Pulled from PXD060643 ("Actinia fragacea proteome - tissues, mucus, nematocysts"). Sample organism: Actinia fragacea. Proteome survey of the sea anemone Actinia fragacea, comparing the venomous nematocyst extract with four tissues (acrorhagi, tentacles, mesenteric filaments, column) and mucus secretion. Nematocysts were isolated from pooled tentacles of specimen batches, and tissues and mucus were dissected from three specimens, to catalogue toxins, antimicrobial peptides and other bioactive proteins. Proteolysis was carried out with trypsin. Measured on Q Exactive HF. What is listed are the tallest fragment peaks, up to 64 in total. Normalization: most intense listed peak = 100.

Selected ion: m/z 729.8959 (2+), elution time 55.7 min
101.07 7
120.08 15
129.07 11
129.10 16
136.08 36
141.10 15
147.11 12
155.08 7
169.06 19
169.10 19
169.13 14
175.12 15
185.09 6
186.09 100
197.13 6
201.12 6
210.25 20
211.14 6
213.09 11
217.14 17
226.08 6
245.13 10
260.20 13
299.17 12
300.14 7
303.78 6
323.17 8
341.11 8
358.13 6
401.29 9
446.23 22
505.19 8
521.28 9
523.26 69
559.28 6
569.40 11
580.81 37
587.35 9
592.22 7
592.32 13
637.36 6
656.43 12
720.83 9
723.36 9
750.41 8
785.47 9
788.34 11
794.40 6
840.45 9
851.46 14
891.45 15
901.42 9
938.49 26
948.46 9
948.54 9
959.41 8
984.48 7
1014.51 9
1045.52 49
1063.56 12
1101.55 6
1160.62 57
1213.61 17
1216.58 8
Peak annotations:
y1 +K 147.11
y2 +L 260.20
y5 +PVI 569.40
y6 +S 656.43
y7 +E 785.47
y8 +Y 948.54
y9 +D 1063.56
y10 +P 1160.62
y10++ 580.81
y11++ +L 637.36
b2 +GQ 186.09
b3 +L 299.17
y1-H2O 129.10
b2-NH3 169.06
internal-PDYE 505.19
internal-PDYES 592.22
imm(Q) 101.07
imm(Y) 136.08
Possible sequences:
- GQLPDYESPVILK | 99%
Formula: C67H107N15O21 | Share of listed intensity explained: 39% | Bond coverage: 9 of 12 | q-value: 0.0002 | Protein: Developmentally-regulated GTP-binding protein 1-like isoform X1 (LOC116296875, A0A6P8HZJ7) | Location: 298-310 | Order taken from the database: G1-Q2, P9-I11